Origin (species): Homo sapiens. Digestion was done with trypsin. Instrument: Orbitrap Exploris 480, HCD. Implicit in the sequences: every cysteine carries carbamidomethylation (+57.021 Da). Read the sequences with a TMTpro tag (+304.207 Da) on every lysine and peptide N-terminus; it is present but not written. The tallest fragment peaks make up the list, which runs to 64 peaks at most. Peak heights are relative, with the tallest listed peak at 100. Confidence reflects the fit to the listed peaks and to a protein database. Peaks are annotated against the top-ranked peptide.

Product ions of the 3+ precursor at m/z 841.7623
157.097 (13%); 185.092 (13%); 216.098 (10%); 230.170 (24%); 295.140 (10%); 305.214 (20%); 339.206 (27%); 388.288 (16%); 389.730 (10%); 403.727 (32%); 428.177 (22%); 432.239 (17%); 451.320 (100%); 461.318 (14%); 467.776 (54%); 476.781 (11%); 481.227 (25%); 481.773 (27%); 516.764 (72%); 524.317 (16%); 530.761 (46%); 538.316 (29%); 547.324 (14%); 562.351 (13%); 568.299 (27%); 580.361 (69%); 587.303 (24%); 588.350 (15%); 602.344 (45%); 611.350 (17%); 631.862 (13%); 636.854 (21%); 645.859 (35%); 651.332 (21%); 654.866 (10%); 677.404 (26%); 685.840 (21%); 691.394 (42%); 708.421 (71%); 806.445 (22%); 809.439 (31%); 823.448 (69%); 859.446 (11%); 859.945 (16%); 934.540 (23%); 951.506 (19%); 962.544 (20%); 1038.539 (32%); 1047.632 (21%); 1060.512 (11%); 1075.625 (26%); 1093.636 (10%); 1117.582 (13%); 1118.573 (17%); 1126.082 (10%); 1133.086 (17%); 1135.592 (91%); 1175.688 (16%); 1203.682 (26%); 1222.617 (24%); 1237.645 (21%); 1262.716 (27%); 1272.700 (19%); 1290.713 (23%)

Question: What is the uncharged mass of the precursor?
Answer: 2522.265 Da, obtained as 3 × (m/z − 1.00728).

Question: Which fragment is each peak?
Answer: 451.320 (y1) | 580.361 (y2) | 708.421 (y3) | 823.448 (y4) | 951.506 (y5) | 1038.539 (y6) | 1135.592 (y7) | 568.299 (y7^2+) | 1222.617 (y8) | 461.318 (b1) | 481.227 (b5^2+) | 1060.512 (b6) | 530.761 (b6^2+) | 587.303 (b7^2+) | 651.332 (b8^2+) | 562.351 (y2-H2O) | 691.394 (y3-NH3) | 1117.582 (y7-H2O) | 1118.573 (y7-NH3) | 677.404 (b3-H3PO4) | 339.206 (b3-H3PO4^2+) | 806.445 (b4-H3PO4) | 403.727 (b4-H3PO4^2+) | 432.239 (b5-H3PO4^2+) | 962.544 (b6-H3PO4) | 481.773 (b6-H3PO4^2+) | 1075.625 (b7-H3PO4) | 538.316 (b7-H3PO4^2+) | 1203.682 (b8-H3PO4) | 602.344 (b8-H3PO4^2+) | 1290.713 (b9-H3PO4) | 645.859 (b9-H3PO4^2+) | 685.840 (b9-H2O^2+) | 859.446 (b13-H3PO4^2+) | 157.097 (internal-GV) | 185.092 (internal-SP) | 216.098 (internal-QS) | 428.177 (internal-PSQD) | 305.214 (tag ion) | 859.945 (b13-H3PO4^2+ iso1)

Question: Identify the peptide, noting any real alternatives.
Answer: RFS[+79.9663]EGVLQSPSQDQEK (prob. 0.99)

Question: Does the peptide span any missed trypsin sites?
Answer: 1, after R1.

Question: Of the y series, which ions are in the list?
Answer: y1, y2, y3, y4, y5, y6, y7 and y8.